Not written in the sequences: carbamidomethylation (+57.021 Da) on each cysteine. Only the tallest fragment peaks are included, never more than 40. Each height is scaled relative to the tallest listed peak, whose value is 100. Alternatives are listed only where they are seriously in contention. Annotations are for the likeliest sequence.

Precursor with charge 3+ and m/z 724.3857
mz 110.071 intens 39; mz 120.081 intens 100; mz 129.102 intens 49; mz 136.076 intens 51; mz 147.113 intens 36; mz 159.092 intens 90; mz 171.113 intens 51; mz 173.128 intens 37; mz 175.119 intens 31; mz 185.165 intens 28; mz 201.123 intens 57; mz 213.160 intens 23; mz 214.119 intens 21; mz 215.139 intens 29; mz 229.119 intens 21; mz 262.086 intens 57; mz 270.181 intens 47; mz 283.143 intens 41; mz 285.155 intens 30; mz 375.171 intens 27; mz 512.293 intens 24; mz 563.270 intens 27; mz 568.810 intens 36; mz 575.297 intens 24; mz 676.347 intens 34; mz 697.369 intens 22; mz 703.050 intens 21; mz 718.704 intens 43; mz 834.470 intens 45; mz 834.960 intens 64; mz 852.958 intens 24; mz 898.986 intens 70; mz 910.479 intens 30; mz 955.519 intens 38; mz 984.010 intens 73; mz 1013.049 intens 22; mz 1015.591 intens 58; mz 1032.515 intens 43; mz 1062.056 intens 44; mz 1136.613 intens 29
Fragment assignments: y1 +K 147.113, y14++ 834.470, y15++ +E 898.986, b2 +M[Oxidation]N 262.086, b3 +L 375.171, y1-H2O 129.102, p-CH4SO+++ 703.050, p-NH3+++ 718.704, Imm-H 110.071
ID: M[Oxidation]NLESEIESLKEELIHLK 0.60
Observed mass: 2170.135 Da

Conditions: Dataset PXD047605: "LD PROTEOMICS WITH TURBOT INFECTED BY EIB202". The sample was prepared from Scophthalmus maximus. Experimental condition: material: liver lipid droplets; time: 48 hours post-injection; treatment: PBS injection (control). The protein sample was treated with trypsin for digestion. Acquisition: HCD on Q Exactive HF.